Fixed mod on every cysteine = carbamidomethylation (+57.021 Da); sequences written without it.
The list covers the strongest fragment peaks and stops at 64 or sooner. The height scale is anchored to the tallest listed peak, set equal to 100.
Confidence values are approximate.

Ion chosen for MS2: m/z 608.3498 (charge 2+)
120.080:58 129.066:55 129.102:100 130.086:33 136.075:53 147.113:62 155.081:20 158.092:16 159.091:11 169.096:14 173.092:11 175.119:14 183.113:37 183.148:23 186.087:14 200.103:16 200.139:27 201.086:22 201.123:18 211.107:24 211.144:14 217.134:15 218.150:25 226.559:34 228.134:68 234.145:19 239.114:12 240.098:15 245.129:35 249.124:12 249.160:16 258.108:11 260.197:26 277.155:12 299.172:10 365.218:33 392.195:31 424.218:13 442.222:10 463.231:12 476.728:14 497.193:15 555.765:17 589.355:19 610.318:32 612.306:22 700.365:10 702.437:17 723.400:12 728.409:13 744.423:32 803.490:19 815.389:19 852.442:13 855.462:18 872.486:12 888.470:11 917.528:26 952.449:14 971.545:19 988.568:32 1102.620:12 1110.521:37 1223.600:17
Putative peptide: LNANTLTDIIK [confident]
Monoisotopic mass: 1214.6871 Da
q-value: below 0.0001
Species: Fervidobacterium pennivorans
Specificity: one end was not made by the enzyme
Stretches of unproven order: T7-I9
Peaks accounted for: 147.113 = y1, 260.197 = y2, 589.355 = y5, 702.437 = y6, 803.490 = y7, 917.528 = y8, 988.568 = y9, 1102.620 = y10, 228.134 = b2, 299.172 = b3, 129.102 = y1-H2O, 130.086 = y1-NH3, 971.545 = y9-NH3, 211.107 = b2-NH3, 610.318 = b6-NH3, 200.139 = a2

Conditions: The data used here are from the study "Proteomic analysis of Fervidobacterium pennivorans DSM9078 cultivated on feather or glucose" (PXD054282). The material is from Fervidobacterium pennivorans DSM 9078. Recorded for this sample: strain: DSM 9078; genome: CP003260. The enzyme used for digestion was trypsin. What were the spectra measured on? Orbitrap Exploris 480.